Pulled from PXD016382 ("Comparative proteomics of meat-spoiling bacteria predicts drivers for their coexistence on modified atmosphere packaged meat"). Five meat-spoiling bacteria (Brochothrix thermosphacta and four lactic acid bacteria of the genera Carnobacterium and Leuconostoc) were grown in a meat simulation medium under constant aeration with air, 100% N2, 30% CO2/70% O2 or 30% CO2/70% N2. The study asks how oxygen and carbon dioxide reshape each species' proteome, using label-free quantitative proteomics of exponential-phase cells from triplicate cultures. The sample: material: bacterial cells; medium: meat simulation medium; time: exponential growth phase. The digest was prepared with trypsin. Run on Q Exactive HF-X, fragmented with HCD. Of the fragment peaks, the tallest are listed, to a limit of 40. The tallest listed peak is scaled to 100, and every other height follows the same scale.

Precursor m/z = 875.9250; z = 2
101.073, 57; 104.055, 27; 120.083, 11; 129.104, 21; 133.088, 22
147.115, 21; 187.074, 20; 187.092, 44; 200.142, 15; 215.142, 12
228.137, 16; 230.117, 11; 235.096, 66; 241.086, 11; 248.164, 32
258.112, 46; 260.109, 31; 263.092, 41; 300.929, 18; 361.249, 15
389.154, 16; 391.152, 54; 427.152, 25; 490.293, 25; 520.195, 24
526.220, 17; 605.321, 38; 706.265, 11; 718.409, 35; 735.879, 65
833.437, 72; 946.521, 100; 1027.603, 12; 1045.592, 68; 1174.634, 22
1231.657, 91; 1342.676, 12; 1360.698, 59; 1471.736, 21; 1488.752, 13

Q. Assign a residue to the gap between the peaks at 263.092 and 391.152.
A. The gap amounts to 128.060; the matching residue is glutamine (Q) at residue mass 128.059.

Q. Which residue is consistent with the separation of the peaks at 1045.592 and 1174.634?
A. Subtraction gives 129.042, which matches the residue mass of glutamate (E) (129.043).

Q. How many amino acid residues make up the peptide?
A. Length: 15 residues.

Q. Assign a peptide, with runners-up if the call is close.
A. MMQEGEVLDIDEITK
Confidence: 99%

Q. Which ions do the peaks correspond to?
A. 101.07 = immonium Q | 104.06 = immonium M | 129.10 = y1-H2O+ | 147.12 = y1+ | 187.07 = internal-EG | 215.14 = internal-IT | 230.12 = internal-QE-CO | 235.10 = a2+ | 248.16 = y2+ | 258.11 = internal-QE | 260.11 = internal-MQ | 263.09 = b2+ | 361.25 = y3+ | 389.15 = internal-MQE | 391.15 = b3+ | 490.29 = y4+ | 520.20 = b4+ | 605.32 = y5+ | 706.27 = b6+ | 718.41 = y6+ | 735.88 = y13-H2O++ | 833.44 = y7+ | 946.52 = y8+ | 1045.59 = y9+ | 1174.63 = y10+ | 1231.66 = y11+ | 1360.70 = y12+ | 1471.74 = y13-NH3+ | 1488.75 = y13+

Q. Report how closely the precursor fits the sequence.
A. The error is +10.8 ppm relative to the theoretical m/z of 875.9155.

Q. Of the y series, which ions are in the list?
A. y1, y2, y3, y4, y5, y6, y7, y8, y9, y10, y11, y12 and y13.

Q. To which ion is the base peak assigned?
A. m/z 946.521 is due to y8+, that is, the last 8 residues (LDIDEITK), charge 1+.

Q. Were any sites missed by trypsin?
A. Missed sites: 0.